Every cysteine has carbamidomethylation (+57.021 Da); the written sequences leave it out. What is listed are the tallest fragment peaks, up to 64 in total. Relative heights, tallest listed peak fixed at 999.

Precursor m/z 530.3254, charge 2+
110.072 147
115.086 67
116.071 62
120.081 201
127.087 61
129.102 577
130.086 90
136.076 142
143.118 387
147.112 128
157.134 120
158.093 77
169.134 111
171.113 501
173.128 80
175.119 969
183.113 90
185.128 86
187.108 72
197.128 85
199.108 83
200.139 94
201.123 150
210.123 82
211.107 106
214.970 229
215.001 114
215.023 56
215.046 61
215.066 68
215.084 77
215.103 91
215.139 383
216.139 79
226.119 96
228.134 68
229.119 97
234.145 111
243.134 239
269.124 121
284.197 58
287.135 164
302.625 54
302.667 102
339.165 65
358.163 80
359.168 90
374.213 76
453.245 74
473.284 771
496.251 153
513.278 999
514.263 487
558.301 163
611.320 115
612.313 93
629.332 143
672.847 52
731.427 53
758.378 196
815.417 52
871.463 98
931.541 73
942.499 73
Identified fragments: y1-18 = 129.102; y1 = 147.112; y2 = 234.145; y1-17 = 130.086; b2-17 = 199.108; y9 = 931.541; y7 = 731.427
Candidates:
- KSIIDVAVSK (90%)
Modifications: none
Elemental formula: C47H86N12O15
Calculated mass: 1058.6336 Da
Precursor mass error: +2.5 ppm
Bonds covered: 4 of 9
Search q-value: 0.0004
Protein match: Branched-chain-amino-acid aminotransferase (LOC100837096, I1I5Z3)
Position in protein: 320-329
Precursor neutral mass: 1058.636 Da
Residues the ladder does not order: S2-I3, I4-V8

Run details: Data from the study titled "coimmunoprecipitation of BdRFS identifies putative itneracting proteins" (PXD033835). Species sampled: Brachypodium distachyon. Co-IP eluates run briefly on 12.5% SDS-PAGE, excised as single band, reduced, alkylated, in-gel trypsin digested; nanoLC on C18 PepMap 25 cm, 30 min gradient; Q Exactive HF-X top-15 DDA with HCD. Sample details: material: leaf; health: healthy; extract: co-immunoprecipitation eluate, in-gel trypsin digest. Digest: trypsin. Acquired with HCD fragmentation.